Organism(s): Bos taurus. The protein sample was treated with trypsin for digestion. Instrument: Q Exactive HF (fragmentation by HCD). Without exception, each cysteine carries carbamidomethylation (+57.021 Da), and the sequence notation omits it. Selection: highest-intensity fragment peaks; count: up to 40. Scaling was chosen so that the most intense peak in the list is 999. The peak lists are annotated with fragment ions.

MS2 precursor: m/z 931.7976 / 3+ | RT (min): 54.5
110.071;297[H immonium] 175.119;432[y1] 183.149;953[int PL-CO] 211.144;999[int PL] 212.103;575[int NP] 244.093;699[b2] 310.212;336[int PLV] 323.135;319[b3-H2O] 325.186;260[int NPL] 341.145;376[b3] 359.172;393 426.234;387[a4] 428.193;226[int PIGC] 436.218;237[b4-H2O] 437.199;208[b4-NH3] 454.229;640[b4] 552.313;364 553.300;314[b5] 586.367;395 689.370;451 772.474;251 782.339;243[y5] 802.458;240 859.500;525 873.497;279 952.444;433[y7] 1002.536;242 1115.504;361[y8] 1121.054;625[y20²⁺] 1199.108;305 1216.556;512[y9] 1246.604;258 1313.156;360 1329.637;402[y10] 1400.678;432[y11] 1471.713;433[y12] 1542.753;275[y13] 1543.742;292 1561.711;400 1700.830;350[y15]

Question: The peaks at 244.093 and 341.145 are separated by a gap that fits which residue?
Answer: Gap: 97.052 | Match: proline (P) | Residue mass: 97.053

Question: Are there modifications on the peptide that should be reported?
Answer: The answer is no.

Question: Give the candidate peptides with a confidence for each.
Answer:
1) ENPLVPIGCLGTAAALTYGLYCFHR (confidence 0.99)

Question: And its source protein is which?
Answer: HIG1 domain family, member 2A (HIGD2A, Q05AT5), residues 45 to 69.

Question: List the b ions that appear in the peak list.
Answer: b2, b3, b4 and b5.